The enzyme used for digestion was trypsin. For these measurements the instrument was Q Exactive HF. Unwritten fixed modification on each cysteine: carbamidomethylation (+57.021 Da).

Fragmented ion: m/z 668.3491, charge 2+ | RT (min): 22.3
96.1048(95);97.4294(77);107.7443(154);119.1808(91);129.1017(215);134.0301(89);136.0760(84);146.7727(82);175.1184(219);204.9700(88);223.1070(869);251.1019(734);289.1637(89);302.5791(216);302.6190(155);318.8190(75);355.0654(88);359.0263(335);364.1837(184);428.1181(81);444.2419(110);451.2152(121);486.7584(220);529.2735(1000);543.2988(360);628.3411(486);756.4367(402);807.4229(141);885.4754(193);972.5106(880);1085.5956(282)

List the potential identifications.
SYLSEKVPQER
Est. probability: 0.99

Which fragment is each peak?
136.0760: imm. Y
175.1184: y1
223.1070: a2
251.1019: b2
364.1837: b3
444.2419: SEKV internal
451.2152: b4
486.7584: y8++
529.2735: y4
543.2988: y9++
628.3411: y5
756.4367: y6
807.4229: b7
885.4754: y7
972.5106: y8
1085.5956: y9

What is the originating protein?
Uncharacterized protein (ASPBRDRAFT_119451, A0A1L9USW0), residues 275 to 285.